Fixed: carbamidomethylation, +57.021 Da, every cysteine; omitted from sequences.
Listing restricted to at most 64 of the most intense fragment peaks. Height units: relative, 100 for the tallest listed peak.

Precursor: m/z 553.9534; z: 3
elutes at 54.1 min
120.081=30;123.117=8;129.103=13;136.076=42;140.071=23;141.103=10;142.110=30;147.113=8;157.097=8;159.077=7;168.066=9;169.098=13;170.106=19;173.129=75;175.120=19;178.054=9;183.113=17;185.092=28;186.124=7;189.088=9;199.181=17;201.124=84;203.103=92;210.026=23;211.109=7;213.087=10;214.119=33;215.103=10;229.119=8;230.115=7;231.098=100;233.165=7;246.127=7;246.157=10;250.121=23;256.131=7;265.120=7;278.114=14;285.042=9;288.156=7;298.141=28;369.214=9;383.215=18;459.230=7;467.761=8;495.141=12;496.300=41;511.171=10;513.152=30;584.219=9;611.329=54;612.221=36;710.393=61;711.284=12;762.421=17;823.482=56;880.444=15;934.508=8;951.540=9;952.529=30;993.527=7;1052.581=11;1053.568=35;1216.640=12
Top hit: TEVNYTQ(deam)LVDLHAR - 0.70; TEVNYTQLVDLHAR at M+1 - 0.15; TEVN(deam)YTQLVDLHAR - 0.10
Protein's organism: Homo sapiens; Neutral mass: 1658.838 Da
Explained peaks (first sequence):
y1: 175.120
y2: 246.157
y3: 383.215
y4: 496.300
y5: 611.329
y6: 710.393
y7: 823.482
y8: 952.529
y9: 1053.568
y10: 1216.640
b2: 231.098
y8-H2O: 934.508
y8-H2O++: 467.761
b2-H2O: 213.087
a2: 203.103
int(VN-CO): 186.124
int(EV-CO): 201.124
int(EV-H2O): 211.109
int(VN): 214.119
int(VD): 215.103
int(EV): 229.119
int(NY-CO): 250.121
int(YT): 265.120
int(NY): 278.114
immonium Y: 136.076

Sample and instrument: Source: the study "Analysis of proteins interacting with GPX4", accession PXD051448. This one is from Homo sapiens. enzyme=trypsin. MS/MS on LTQ Orbitrap, fragmentation by HCD.